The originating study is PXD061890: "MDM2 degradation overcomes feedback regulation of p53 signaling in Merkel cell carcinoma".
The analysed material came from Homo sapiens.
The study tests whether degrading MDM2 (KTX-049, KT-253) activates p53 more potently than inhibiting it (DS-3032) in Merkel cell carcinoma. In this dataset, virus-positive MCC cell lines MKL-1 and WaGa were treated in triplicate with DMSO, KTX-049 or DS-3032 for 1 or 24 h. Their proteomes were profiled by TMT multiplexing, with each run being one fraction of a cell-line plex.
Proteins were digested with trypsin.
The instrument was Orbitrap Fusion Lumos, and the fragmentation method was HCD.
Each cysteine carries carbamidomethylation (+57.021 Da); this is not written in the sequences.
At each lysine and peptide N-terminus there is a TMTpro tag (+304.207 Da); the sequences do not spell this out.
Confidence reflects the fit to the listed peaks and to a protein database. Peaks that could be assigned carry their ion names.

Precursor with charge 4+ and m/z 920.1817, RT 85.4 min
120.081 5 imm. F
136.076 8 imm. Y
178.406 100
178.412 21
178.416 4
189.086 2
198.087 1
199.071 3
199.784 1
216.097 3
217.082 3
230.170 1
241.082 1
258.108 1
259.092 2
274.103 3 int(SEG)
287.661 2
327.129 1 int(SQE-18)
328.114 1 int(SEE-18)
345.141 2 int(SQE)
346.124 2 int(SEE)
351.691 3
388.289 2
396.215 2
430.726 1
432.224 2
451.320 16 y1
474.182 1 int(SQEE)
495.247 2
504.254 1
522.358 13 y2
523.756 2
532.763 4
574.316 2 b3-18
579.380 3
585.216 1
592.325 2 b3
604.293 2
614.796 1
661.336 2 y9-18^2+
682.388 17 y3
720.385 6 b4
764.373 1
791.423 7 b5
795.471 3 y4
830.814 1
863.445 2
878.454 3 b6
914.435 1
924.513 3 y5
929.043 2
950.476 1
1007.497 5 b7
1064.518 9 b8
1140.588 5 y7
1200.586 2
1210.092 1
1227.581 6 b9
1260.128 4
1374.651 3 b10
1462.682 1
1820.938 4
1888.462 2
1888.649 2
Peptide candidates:
1. EGTQASEGYFSQSQEEEFAQSEELCAK: 0.99
Modifications: only the fixed ones
Molecular formula: C144[13C]14H239N35[15N]4O59S
Precursor error: +0.1 ppm
Explained intensity: 39%
Backbone bonds with an ion: 14 of 26
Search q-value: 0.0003
Species: Homo sapiens
Precursor neutral mass: 3676.698 Da